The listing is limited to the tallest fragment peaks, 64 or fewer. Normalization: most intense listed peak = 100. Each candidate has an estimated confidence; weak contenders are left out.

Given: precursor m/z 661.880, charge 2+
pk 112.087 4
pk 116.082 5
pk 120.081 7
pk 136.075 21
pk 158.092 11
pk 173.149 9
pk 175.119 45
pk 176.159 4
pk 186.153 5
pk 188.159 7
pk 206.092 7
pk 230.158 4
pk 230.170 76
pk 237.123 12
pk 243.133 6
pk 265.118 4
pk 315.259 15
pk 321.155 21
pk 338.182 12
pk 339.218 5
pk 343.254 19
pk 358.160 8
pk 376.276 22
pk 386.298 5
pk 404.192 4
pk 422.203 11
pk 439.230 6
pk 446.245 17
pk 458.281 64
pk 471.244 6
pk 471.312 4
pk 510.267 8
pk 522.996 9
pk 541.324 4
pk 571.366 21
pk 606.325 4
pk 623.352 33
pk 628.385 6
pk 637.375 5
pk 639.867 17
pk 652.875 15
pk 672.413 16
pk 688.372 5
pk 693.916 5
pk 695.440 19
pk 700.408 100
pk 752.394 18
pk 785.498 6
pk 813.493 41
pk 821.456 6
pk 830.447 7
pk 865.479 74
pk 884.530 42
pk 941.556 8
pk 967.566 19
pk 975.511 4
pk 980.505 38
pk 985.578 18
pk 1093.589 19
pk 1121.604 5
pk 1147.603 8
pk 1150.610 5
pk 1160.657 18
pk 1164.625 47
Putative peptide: [TMT6plex]-IDIEIFSTR (confidence 0.60); alternatively [TMT6plex]-IDEIIFSTR (confidence 0.10)
These differ by one swap of neighbours.
Observed mass: 1321.745 Da
Ions assigned for the first candidate: y1 175.119, y4 510.267, y5 623.352, y6 752.394, y7 865.479, y8 980.505, b1 343.254, b2 458.281, b3 571.366, b4 700.408, b5 813.493, y1-17 158.092, y5-17 606.325, a1 315.259, a4 672.413, a5 785.498, p-18(2+) 652.875, internal IE 243.133, internal DIE 358.160, internal DIEI 471.244, imm. R-17 112.087, imm. F 120.081, whole tag 230.170

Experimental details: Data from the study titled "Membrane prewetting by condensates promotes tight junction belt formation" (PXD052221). Taxonomy: Canis lupus familiaris. Conditions of this sample: strain: MDCK-II. The protease used was trypsin. What were the spectra measured on? Orbitrap Fusion Lumos.